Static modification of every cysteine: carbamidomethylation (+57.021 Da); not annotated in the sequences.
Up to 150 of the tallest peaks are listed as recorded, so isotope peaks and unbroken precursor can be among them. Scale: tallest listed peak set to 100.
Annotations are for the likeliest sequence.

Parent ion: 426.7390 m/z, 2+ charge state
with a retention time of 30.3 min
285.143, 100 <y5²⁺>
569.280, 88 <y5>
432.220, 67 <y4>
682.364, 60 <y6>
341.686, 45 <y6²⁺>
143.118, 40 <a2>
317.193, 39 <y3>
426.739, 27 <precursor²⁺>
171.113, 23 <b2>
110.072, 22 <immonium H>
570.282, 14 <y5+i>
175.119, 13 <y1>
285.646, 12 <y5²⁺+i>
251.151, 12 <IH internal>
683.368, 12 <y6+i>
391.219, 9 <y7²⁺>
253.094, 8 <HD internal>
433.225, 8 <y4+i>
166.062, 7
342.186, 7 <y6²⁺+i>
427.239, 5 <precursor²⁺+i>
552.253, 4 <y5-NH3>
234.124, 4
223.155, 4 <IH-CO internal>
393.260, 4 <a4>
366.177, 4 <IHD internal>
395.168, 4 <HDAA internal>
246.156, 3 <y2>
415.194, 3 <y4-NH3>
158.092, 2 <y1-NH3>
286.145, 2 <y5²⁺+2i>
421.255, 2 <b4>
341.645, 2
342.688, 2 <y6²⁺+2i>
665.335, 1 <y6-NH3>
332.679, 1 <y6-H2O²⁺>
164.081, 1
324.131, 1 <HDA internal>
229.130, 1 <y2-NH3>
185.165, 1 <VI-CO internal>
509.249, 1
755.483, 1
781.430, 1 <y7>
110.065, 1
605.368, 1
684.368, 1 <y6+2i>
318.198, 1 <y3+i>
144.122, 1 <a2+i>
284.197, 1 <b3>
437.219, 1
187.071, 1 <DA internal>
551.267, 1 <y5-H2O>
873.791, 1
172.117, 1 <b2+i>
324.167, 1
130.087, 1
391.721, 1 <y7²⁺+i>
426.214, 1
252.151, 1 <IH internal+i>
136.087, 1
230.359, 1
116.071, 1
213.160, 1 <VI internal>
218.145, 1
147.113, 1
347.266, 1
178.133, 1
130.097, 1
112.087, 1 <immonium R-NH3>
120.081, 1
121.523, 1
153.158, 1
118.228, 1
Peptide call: AVIHDAAR, almost certain
Chemical formula: C36H61N13O11; Error: +2.5 ppm; Share of listed intensity explained: 95%; Bond coverage: 7 of 7; Protein: Cyclin-dependent kinase 4 inhibitor C (CDKN2C, P42773); Protein's organism: Homo sapiens; Order not fixed by the main ion series: none

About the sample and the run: Organism: Homo sapiens. The method of fragmentation was HCD.